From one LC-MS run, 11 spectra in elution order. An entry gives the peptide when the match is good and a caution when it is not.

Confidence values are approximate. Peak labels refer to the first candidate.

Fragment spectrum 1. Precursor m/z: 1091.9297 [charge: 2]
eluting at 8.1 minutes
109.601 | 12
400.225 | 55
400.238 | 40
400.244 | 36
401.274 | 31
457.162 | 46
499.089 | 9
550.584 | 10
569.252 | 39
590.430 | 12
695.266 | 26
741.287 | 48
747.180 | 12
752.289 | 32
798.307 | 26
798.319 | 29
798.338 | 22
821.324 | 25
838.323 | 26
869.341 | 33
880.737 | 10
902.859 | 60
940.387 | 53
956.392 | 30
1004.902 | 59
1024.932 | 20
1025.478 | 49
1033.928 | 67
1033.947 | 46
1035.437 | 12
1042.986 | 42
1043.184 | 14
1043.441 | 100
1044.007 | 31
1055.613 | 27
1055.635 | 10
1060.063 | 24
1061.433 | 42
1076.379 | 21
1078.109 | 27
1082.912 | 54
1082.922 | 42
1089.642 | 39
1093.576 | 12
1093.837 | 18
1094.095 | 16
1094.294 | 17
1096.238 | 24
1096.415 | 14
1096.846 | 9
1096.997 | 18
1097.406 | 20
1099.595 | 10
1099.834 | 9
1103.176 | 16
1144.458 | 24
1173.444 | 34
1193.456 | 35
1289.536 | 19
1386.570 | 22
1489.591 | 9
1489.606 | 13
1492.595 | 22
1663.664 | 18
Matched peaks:
400.225,y4
741.287,y7
798.319,y8
869.341,y9
956.392,y10
1144.458,y12
1489.591,y17
1663.664,y19
1004.902,y23++
838.323,b10
1082.922,prec-H2O++
Interpretation: SSGNSSSSGSGSGSTSAGSSS(+79.97)PGAR
Estimated confidence: 0.70
Other possibilities: SSGNSSSSGSGSGSTSAGSS(+79.97)SPGAR (0.10); SSGNSSSSGSGSGSTSAGS(+79.97)SSPGAR (0.10)
Positional isomers that this scan does not fully resolve.
Protein match: Aspartyl/asparaginyl beta-hydroxylase (ASPH, Q12797) | Neutral mass: 2181.845 Da

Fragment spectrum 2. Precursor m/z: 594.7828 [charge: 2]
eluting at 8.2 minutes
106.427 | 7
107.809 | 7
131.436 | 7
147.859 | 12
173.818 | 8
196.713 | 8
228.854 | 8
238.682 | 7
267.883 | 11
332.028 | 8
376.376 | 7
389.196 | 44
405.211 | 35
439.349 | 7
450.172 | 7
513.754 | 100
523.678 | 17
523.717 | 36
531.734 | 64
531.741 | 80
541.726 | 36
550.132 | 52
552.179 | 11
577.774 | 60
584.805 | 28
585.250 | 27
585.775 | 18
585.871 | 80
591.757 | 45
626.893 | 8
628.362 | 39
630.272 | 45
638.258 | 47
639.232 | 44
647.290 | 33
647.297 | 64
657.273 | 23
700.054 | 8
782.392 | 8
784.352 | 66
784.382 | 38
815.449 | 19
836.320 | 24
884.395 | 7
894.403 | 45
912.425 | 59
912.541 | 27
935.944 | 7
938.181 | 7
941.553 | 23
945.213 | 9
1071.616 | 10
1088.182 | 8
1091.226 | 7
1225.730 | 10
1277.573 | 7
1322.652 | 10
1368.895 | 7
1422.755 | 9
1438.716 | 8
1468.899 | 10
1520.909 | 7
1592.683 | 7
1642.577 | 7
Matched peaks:
647.290,y4
784.352,y5
912.425,y6
405.211,b3
630.272,y4-NH3
894.403,y6-H2O
585.775,prec-H2O++
Interpretation: YIQHTY(+79.97)RK
Estimated confidence: 0.85
PTMs: phosphorylation on Y6 | Chemical formula: C51H78N15O16P | Protein match: Rho GDP-dissociation inhibitor 1 (ARHGDIA, P52565) | Neutral mass: 1187.551 Da | Stretches of unproven order: Y1-I2, T5-K8

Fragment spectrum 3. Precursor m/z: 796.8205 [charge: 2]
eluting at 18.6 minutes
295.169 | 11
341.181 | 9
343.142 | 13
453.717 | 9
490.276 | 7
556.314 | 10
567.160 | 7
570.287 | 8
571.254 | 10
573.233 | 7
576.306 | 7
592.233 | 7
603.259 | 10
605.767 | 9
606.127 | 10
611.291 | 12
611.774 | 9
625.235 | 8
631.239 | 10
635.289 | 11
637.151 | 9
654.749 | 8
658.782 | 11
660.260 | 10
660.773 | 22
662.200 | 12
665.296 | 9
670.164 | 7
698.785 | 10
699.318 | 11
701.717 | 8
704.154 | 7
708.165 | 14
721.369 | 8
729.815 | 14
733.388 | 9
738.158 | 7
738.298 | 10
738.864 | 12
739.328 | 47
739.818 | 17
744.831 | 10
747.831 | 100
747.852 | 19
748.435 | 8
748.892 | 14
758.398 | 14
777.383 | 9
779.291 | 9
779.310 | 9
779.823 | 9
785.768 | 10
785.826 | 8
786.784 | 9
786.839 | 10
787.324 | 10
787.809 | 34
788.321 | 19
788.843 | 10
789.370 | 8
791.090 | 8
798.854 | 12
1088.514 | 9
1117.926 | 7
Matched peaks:
576.306,y6
777.383,y9
573.233,y13++
660.260,y15++
592.233,b6
343.142,b3-H2O
631.239,b7-H2O
747.831,prec-H3PO4++
787.809,prec-H2O++
Interpretation: WSSSGSGS(+79.97)GSGSGSLGR
Estimated confidence: 0.50
Other possibilities: WSSSGS(+79.97)GSGSGSGSLGR (0.20); WSS(+79.97)SGSGSGSGSGSLGR (0.05)
Positional isomers that this scan does not fully resolve.
Neutral mass: 1591.626 Da

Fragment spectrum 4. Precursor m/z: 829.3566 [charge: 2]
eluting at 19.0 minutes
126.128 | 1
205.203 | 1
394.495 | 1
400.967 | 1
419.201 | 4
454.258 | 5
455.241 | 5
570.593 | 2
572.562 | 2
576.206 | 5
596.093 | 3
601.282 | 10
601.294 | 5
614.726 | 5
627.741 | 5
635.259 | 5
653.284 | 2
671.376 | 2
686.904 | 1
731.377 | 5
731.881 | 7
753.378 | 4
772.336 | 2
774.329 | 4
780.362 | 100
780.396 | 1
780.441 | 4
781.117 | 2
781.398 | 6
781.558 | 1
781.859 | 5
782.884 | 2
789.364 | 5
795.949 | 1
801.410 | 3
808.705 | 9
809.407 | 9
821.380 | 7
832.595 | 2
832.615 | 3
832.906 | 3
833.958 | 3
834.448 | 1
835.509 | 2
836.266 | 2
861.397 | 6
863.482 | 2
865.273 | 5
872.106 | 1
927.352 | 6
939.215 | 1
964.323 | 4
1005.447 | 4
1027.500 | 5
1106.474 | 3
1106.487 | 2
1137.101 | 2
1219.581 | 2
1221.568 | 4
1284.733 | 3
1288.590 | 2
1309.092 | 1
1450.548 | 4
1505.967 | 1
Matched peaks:
861.397,y6
1005.447,y8
1106.487,y9
1219.581,y10
601.282,y10-H2O++
1288.590,y11-H3PO4
635.259,b5-H2O
780.362,prec-H3PO4++
Interpretation: RDS(+79.97)LTGSSDLY(+79.97)KR
Estimated confidence: 0.80
Other possibilities: RDS(+79.97)LTGSS(+79.97)DLYKR (0.05)
Positional isomers that this scan does not fully resolve.
Protein match: Pumilio homolog 1 (PUM1, Q14671) | Neutral mass: 1656.699 Da

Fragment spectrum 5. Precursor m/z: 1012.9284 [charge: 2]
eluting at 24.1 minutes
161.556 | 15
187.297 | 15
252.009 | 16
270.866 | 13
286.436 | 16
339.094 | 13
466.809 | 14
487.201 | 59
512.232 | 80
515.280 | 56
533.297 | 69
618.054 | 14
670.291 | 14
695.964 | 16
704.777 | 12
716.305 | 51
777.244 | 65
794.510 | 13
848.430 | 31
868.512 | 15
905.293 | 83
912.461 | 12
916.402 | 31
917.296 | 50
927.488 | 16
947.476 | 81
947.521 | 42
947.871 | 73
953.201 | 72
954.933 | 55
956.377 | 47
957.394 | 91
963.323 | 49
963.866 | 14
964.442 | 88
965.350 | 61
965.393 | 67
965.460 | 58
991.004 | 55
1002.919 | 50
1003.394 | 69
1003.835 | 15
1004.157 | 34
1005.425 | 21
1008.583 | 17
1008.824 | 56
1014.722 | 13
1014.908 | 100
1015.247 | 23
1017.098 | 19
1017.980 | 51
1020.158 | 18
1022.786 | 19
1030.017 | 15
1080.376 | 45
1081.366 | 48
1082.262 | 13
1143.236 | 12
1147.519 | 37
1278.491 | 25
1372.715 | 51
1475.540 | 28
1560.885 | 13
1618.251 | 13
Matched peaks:
533.297,y5
956.377,y17++
670.291,b6
515.280,y5-H2O
927.488,y9-H3PO4
947.871,y17-NH3++
1475.540,b13-NH3
Interpretation: IPC(+57.02)DSPQSDPVDT(+79.97)PTSTK
Estimated confidence: 0.40
Other possibilities: IPC(+57.02)DSPQS(+79.97)DPVDTPTSTK (0.10)
Positional isomers that this scan does not fully resolve.
Neutral mass: 2023.842 Da

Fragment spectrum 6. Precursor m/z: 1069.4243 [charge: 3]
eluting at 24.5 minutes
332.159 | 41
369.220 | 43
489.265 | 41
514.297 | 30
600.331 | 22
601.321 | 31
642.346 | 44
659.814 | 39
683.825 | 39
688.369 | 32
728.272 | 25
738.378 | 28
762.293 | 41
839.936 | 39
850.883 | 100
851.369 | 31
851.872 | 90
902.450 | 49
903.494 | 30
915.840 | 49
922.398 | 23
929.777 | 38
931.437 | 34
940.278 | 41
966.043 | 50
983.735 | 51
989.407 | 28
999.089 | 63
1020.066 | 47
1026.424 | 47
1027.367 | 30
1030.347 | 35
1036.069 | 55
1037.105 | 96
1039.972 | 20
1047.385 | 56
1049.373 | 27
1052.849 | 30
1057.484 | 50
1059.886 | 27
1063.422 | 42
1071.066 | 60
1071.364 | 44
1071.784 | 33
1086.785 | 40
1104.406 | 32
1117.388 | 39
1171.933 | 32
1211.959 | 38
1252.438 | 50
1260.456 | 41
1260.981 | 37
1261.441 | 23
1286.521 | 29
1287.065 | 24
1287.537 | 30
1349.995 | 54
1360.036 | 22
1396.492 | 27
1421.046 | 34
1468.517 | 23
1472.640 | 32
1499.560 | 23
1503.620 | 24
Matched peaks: nothing assigned
Interpretation: no peptide assigned
Neutral mass: 3205.251 Da

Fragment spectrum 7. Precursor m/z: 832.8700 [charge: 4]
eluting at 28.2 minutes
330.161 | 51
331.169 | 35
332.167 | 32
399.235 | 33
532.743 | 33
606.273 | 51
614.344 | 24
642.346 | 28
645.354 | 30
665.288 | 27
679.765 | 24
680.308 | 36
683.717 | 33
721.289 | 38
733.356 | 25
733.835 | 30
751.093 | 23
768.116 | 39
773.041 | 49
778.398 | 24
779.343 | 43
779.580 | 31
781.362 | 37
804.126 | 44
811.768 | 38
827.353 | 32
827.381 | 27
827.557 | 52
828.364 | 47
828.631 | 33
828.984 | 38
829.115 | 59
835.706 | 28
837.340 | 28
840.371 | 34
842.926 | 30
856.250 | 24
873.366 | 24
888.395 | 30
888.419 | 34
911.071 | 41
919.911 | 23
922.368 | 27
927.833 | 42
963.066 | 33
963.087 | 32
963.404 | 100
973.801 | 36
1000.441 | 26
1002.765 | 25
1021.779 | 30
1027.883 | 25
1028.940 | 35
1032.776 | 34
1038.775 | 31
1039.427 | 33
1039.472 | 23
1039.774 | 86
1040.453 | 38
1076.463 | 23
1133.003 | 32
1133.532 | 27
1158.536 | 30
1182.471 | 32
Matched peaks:
645.354,y6
532.743,y9++
922.368,y16++
1000.441,y28+++
1038.775,y29+++
1076.463,y30+++
330.161,b3
642.346,b7
1133.003,b22++
873.366,y16-H3PO4++
828.364,prec-H2O++++
Interpretation: TIDLGAAAHYTGDKAS(+79.97)PDQNASTHT(+79.97)PQSSVK
Estimated confidence: 0.20
Other possibilities: TIDLGAAAHYTGDKAS(+79.97)PDQNAS(+79.97)THTPQSSVK (0.05); TIDLGAAAHYTGDKASPDQNAS(+79.97)THT(+79.97)PQSSVK (0.05); TIDLGAAAHYTGDKAS(+79.97)PDQNAST(+79.97)HTPQSSVK (0.05)
Positional isomers that this scan does not fully resolve.
Neutral mass: 3327.451 Da

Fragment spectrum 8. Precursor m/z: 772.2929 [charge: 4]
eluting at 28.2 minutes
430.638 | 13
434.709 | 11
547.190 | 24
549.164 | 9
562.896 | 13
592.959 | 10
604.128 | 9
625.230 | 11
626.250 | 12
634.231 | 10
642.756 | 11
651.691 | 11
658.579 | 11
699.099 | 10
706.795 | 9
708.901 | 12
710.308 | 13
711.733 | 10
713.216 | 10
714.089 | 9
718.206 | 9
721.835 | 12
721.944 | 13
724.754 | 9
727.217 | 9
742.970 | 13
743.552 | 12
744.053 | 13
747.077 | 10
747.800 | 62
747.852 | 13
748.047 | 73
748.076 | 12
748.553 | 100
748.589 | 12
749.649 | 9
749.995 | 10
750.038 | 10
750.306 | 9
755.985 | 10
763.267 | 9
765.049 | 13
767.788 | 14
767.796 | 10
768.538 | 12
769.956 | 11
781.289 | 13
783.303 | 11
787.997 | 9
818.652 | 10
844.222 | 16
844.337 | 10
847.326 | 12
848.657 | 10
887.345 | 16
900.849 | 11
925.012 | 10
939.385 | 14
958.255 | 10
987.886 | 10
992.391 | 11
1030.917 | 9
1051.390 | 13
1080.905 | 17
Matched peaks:
763.267,y5
1051.390,y15++
547.190,b4
634.231,b5
781.289,b6
847.326,b20+++
430.638,y6-H2O++
642.756,b11-H2O++
747.800,prec-H3PO4++++
767.788,prec-H2O++++
748.047,prec-H3PO4++++ isotope
Interpretation: C(+57.02)RDDSFFGETSHNY(+79.97)HKFDSEY(+79.97)ER
Estimated confidence: 0.60
Other possibilities: C(+57.02)RDDSFFGETS(+79.97)HNYHKFDSEY(+79.97)ER (0.15); C(+57.02)RDDSFFGET(+79.97)SHNYHKFDSEY(+79.97)ER (0.05); C(+57.02)RDDSFFGETSHNY(+79.97)HKFDS(+79.97)EYER (0.05)
Positional isomers that this scan does not fully resolve.
Protein match: Matrin-3 (MATR3, P43243) | Neutral mass: 3085.142 Da

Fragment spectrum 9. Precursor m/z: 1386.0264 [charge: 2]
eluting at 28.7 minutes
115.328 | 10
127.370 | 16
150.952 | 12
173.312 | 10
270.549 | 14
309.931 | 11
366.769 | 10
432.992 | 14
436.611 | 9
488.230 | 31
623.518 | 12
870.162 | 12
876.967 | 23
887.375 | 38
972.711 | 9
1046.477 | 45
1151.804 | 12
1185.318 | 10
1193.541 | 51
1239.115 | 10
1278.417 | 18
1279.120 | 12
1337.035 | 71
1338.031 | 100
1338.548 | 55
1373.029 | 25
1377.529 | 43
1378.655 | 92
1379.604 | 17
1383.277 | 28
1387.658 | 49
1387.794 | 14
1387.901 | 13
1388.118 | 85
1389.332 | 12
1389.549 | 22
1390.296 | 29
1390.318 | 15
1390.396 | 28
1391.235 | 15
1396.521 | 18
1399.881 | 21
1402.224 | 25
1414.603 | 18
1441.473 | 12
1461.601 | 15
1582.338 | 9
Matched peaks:
1046.477,y9
1193.541,y10
1379.604,y12
1337.035,prec-H3PO4++
1377.529,prec-NH3++
Interpretation: GAASQARGS(+79.97)DS(+79.97)EDGEFEIQAEDDAR
Estimated confidence: 0.25
Other possibilities: GAAS(+79.97)QARGSDS(+79.97)EDGEFEIQAEDDAR (0.20); GAAS(+79.97)QARGS(+79.97)DSEDGEFEIQAEDDAR (0.15)
Positional isomers that this scan does not fully resolve.
Neutral mass: 2770.038 Da

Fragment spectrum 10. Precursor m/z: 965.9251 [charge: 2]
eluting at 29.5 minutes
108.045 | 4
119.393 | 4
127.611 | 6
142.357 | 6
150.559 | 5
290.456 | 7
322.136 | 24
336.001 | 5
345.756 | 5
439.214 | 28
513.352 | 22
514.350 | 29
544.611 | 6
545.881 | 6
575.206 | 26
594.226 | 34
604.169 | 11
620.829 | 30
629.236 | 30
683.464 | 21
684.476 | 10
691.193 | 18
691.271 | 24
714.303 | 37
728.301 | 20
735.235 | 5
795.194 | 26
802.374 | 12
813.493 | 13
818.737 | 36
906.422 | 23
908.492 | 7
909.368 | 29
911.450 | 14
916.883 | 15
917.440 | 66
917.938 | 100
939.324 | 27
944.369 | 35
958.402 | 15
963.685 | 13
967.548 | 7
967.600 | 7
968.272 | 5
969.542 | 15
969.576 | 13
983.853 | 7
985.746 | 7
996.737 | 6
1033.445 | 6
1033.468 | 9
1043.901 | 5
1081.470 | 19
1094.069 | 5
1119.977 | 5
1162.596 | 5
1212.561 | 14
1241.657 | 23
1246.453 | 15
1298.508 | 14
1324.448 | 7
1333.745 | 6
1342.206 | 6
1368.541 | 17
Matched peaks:
513.352,y4
683.464,y6
620.829,y11++
691.193,b6
Interpretation: S(+79.97)SFSSDPDESEGIPLKR
Estimated confidence: 0.30
Other possibilities: SSFS(+79.97)SDPDESEGIPLKR (0.10); SSFSS(+79.97)DPDESEGIPLKR (0.10)
Positional isomers that this scan does not fully resolve.
Neutral mass: 1929.836 Da

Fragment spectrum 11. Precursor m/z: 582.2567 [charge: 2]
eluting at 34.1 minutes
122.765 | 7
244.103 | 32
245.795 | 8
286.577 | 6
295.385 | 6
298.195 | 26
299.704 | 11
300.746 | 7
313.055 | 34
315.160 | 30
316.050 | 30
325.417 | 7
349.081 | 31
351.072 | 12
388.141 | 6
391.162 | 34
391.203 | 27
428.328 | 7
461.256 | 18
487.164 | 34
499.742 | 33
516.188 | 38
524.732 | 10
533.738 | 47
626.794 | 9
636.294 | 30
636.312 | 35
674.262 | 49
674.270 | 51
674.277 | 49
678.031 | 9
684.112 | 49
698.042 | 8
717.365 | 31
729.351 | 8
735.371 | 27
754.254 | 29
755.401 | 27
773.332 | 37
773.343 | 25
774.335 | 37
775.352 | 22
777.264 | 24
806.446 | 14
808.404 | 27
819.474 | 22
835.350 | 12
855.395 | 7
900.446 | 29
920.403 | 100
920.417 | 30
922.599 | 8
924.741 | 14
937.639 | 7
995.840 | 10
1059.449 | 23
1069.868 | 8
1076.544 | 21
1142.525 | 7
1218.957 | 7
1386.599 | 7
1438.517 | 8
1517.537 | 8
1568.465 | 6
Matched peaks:
674.262,y4
773.332,y5
920.403,y6
244.103,b2
Interpretation: GWFVY(+79.97)QQR
Estimated confidence: 0.90
PTMs: phosphorylation on Y5 | Chemical formula: C52H71N14O15P | Protein match: Insulin-degrading enzyme (IDE, P14735) | Neutral mass: 1162.499 Da | Stretches of unproven order: G1-W2, Y5-R8

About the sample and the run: The analysed material came from Homo sapiens. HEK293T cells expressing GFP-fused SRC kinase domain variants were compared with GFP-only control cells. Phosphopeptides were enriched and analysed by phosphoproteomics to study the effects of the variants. Protease: trypsin.